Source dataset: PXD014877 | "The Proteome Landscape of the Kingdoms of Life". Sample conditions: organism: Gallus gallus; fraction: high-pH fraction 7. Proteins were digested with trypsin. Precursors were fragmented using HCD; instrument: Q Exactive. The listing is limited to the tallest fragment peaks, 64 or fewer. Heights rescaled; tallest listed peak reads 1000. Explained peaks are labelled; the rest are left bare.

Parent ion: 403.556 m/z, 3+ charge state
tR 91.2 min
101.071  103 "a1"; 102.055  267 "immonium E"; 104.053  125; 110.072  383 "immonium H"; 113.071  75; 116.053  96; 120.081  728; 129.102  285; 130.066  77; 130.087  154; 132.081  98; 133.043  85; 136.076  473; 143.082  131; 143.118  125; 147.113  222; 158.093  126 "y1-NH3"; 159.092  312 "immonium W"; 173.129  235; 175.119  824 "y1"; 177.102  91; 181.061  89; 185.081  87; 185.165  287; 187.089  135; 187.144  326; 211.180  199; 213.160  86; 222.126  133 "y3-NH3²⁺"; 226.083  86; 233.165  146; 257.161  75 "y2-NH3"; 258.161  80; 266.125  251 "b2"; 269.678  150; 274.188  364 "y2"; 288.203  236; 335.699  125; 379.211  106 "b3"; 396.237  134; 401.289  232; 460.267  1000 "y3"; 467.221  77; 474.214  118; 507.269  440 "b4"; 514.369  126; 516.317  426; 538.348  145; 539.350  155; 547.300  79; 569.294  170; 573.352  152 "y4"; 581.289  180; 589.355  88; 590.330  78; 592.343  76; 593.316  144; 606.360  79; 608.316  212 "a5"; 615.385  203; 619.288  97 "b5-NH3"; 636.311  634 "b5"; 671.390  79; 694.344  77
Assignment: (cam)-AHLQELWVR
Confidence: 0.40
Lower-ranked matches: AH(cam)LQELWVR, probability 0.35
The site of the modification is ambiguous.